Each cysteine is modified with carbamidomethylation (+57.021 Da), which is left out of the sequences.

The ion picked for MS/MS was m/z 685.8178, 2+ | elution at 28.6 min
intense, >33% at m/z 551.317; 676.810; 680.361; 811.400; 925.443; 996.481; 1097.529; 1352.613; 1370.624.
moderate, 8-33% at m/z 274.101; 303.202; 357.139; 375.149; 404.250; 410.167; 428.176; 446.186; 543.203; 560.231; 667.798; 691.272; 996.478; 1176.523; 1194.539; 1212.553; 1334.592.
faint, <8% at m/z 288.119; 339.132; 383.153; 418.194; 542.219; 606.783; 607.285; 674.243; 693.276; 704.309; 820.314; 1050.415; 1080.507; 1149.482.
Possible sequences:
1) SADTANMEFTVGK, 0.99
Mods: none
Monoisotopic mass: 1369.6184 Da
Precursor error: +1.9 ppm
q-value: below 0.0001
From protein: Aspartokinase (CCNA_00886, A0A0H3C6R1)
Organism: Caulobacter vibrioides
Observed mass: 1369.621 Da
Residues the ladder does not order: S1-A2, V11-K13
Assignments:
ion	m/z
y8	925.44
y9	996.48
y6	680.36
y7	811.40
y10	1097.53
y5	551.32
p-H2O++	676.81
p	1370.62
y11	1212.55
b4	375.15
y11-H2O	1194.54
y4	404.25
b5	446.19
b5-H2O	428.18
b3	274.10
y3	303.20
b6	560.23
b7	691.27
b6-NH3	543.20
b4-H2O	357.14
b8	820.31
y10-NH3	1080.51
b7-NH3	674.24
b11-H2O	1149.48
int ADT	288.12
a5	418.19
b10-H2O	1050.42
b6-H2O	542.22
y11++ M+1	607.29
y11++	606.78

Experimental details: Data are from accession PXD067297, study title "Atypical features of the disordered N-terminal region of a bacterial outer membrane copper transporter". The material is from Caulobacter vibrioides NA1000. Sample conditions: strain: NA1000; medium: PYE. Digestion of the proteins employed trypsin. MS/MS acquired on timsTOF Pro.